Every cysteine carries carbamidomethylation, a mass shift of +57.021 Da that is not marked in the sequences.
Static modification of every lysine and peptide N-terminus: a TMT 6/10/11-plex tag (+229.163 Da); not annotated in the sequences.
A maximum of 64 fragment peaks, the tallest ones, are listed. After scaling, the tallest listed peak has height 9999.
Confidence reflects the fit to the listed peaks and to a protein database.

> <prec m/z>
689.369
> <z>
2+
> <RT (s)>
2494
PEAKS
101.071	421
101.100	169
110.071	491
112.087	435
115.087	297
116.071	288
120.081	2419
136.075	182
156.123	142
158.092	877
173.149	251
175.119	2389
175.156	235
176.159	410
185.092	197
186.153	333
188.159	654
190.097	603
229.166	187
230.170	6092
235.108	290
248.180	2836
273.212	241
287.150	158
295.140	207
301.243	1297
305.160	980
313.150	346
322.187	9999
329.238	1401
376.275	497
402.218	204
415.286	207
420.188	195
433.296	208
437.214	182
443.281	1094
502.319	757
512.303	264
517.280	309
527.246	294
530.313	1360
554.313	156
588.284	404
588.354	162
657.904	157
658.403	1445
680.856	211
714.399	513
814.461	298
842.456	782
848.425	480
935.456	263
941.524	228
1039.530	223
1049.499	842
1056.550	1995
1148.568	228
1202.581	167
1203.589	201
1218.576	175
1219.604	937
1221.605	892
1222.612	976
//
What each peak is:
101.07	imm(Q)
112.09	imm(R-NH3)
120.08	imm(F)
158.09	y1-NH3
175.12	y1
185.09	SP internal
230.17	cleaved tag
295.14	PSQ-H2O internal
301.24	a1
305.16	y2-NH3
313.15	PSQ internal
322.19	y2
329.24	b1
415.29	a2
420.19	y3-NH3
437.21	y3
443.28	b2
502.32	a3
512.30	b3-H2O
527.25	PSQVD internal
530.31	b3
680.86	p-NH3 2+
714.40	b5
814.46	a6
842.46	b6
848.43	y7
935.46	y8
941.52	b7
1039.53	b8-NH3
1049.50	y9
1056.55	b8
ID: VNSPSQVDFR [high, 99%]
PTMs: only the fixed ones; Calculated mass: 1376.7251 Da; Share of listed intensity explained: 71%; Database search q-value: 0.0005; Source protein: Myosin light chain kinase, smooth muscle (MYLK, A0A669DNV4); Residues: 780-789; Taxon: Oreochromis niloticus; Residues whose order the peaks leave open: P4-S5

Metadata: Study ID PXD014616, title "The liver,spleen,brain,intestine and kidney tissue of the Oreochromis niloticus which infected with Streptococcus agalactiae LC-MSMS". The sample analysed here came from Oreochromis niloticus niloticus. Sample conditions: fraction: 10. The digest was prepared with trypsin. Peptides were fragmented with HCD and the spectra were recorded on Q Exactive.